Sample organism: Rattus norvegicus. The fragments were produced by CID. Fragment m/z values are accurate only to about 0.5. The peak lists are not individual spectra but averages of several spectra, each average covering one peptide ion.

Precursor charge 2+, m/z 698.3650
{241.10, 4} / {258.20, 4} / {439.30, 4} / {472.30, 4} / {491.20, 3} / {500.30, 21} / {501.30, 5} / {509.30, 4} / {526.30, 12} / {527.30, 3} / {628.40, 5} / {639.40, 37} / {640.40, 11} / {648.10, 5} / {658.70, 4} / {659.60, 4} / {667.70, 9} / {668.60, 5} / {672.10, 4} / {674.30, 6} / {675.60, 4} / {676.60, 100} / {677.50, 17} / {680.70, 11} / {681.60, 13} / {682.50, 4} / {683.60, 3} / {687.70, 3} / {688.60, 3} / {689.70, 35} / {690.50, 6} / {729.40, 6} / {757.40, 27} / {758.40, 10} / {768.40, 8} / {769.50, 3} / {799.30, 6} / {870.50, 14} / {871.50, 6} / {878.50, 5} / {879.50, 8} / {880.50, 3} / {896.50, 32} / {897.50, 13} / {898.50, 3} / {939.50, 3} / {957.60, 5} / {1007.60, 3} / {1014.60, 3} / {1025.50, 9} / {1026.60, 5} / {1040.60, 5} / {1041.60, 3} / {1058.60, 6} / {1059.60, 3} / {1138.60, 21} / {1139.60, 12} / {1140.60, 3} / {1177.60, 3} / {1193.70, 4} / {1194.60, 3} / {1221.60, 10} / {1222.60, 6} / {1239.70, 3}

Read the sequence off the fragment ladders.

Precursor neutral mass is 1394.715 Da (m/z 698.3650, charge state 2+).

y ladder, starting at 19.018 for water plus a proton, read from the C-terminus:
y(n) 439.30: +420.28 = an unresolved gap
y(n) 526.30: +87.00 = S
y(n) 639.40: +113.10 = L/I
y(n) 768.40: +129.00 = E
y(n) 896.50: +128.10 = K/Q
y(n) 1025.50: +129.00 = E
y(n) 1138.60: +113.10 = L/I
From: last y ion; to: whole peptide (MH+); difference: 257.12 = a gap, perhaps A + W, or E + K/Q, or R + T

b series | from N-terminus | start H+ (1.007):
b2 258.20: +257.19 = a gap, perhaps A + W, or E + K/Q, or R + T
b4 500.30: +242.10 = a gap, perhaps E + L/I, or K/Q + N
b5 628.40: +128.10 = K/Q
b6 757.40: +129.00 = E
b7 870.50: +113.10 = L/I
b8 957.60: +87.10 = S
b9 1058.60: +101.00 = T
b10 1221.60: +163.00 = Y
MH+ - H2O - last b ion: 156.11 = R

That gives [gap 257.19]LE(K/Q)ELSTYR; these steps do not settle the rest. Mass does not tell L from I, so L stands for either.

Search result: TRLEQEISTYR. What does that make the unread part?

Gap 257.19 -> TR (257.149)
Calculated mass 1394.715 Da; observed 1394.715 Da.

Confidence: almost certain, 99%
Peak assignments:
- y5, 639.40
- p-H2O^2+, 689.70
- y7, 896.50
- b6, 757.40
- y9, 1138.60
- b4, 500.30
- b7, 870.50
- y7 isotope, 897.50
- y4, 526.30
- y9 isotope, 1139.60
- y5 isotope, 640.40
- b6 isotope, 758.40
- b10, 1221.60
- y8, 1025.50
- y7-NH3, 879.50
- y6, 768.40
- b9, 1058.60
- a6, 729.40
- b7 isotope, 871.50
- b10 isotope, 1222.60
- b9-H2O, 1040.60
- y7-H2O, 878.50
- b5, 628.40
- b4 isotope, 501.30
- b8, 957.60
- y8 isotope, 1026.60
- b2, 258.20
- a4, 472.30
- b2-NH3, 241.10
- y4-NH3, 509.30
- y3, 439.30
- y6 isotope, 769.50
- b8-H2O, 939.50
- y4 isotope, 527.30
- b9 isotope, 1059.60
- y7-NH3 isotope, 880.50
- y8-H2O, 1007.60